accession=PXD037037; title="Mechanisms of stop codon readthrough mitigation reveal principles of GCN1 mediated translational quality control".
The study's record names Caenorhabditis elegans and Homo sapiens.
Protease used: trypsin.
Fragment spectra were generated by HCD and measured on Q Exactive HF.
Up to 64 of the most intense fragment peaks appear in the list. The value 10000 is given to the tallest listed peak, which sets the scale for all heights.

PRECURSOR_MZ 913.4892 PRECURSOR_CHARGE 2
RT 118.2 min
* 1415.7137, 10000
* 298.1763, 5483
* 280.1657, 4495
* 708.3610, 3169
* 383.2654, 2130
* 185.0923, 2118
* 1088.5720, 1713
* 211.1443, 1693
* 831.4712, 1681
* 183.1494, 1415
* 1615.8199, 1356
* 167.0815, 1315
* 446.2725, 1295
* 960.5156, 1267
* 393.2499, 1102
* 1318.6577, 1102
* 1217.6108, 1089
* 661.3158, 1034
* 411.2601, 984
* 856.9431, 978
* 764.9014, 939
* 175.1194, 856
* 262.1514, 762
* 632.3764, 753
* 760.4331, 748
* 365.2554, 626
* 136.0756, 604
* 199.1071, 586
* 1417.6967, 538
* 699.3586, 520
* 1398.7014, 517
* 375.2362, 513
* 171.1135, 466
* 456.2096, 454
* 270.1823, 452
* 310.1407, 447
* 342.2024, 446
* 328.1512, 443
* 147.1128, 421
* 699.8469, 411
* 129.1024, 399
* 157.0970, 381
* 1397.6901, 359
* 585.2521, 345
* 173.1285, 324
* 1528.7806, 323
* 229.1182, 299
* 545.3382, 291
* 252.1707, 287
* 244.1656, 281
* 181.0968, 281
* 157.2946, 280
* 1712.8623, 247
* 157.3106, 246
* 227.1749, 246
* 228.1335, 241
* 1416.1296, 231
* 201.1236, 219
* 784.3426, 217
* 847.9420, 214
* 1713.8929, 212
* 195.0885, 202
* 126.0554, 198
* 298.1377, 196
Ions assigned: y1 +R (175.1194), y2 +S (262.1514), y3 +L (375.2362), y4 +A (446.2725), y5 +V (545.3382), y6 +S (632.3764), y7 +Q (760.4331), y8 +A (831.4712), y9 +E (960.5156), y10 +Q (1088.5720), y11 +E (1217.6108), y12 +T (1318.6577), y13 +P (1415.7137), y13++ (708.3610), y14 +L (1528.7806), y14++ (764.9014), y15 +S (1615.8199), y16++ +P (856.9431), b2 +IP (211.1443), b3 +S (298.1763), b4 +L (411.2601), y13-H2O (1397.6901), y13-NH3 (1398.7014), y13-H2O++ (699.3586), y13-NH3++ (699.8469), y16-H2O++ (847.9420), b3-H2O (280.1657), b4-H2O (393.2499), a2 (183.1494), a3 (270.1823), a4 (383.2654), internal-PS-CO (157.0970), internal-PS-H2O (167.0815), internal-VA (171.1135), internal-SL-CO (173.1285), internal-PT-H2O (181.0968), internal-PS (185.0923), internal-PT (199.1071), internal-SL (201.1236), internal-PTE-H2O (310.1407), internal-PTE (328.1512), internal-PTEQ (456.2096), internal-PTEQE (585.2521)
Top candidate: IPSLPTEQEAQSVALSR
Estimated confidence: firm, 99%
Other contenders: none
Modifications: none | Molecular formula: C78H132N22O28 | Theoretical neutral mass: 1824.9581 Da | Error: +3.1 ppm | Backbone bonds with an ion: 16 of 16 | Protein match: CaDmium Responsive (cdr-6, G5EET3) | Location: 119-135 | Precursor neutral mass: 1824.964 Da | Stretches of unproven order: none